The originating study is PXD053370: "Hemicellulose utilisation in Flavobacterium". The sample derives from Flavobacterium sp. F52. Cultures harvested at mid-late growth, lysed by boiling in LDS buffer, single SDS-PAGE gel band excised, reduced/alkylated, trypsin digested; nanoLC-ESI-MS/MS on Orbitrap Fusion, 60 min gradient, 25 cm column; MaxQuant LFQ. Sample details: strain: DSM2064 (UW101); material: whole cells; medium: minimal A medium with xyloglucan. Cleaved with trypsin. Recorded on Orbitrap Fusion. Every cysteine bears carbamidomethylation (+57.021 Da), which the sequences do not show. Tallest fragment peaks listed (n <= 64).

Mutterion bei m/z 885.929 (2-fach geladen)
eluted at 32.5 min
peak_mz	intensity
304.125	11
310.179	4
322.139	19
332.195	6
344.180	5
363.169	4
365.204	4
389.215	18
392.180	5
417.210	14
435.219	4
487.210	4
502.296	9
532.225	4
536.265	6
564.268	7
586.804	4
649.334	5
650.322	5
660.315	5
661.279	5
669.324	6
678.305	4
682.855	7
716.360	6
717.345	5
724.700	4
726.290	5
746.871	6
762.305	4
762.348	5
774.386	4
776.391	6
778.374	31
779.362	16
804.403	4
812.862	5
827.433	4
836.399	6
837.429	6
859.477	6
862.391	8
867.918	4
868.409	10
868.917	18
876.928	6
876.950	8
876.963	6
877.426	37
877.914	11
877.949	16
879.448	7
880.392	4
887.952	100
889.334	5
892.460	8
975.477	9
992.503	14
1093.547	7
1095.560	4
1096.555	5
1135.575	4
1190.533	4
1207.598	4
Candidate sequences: {"GYTLENTTIEM(ox)LGNAK": 0.99}
Elemental formula: C75H123N19O28S
Calculated mass: 1769.8506 Da
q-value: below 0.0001
Observed mass: 1769.843 Da
Order not shown by the fragments: G1-T3, N14-K16
Fragment annotation:
ion	m/z
y3	332.195
y4	389.215
y5	502.296
y6	649.334
y7	778.374
y9	992.503
y10	1093.547
y11	1207.598
b3	322.139
b4	435.219
b5	564.268
b6	678.305
b7	779.362
b8	880.392
y12-NH3²⁺	660.315
y13-H2O²⁺	716.360
b3-H2O	304.125
b4-H2O	417.210
b6-NH3	661.279
b8-H2O	862.391
b9-H2O	975.477
precursor-H2O²⁺	876.928
precursor-NH3²⁺	877.426
internal-TLE	344.180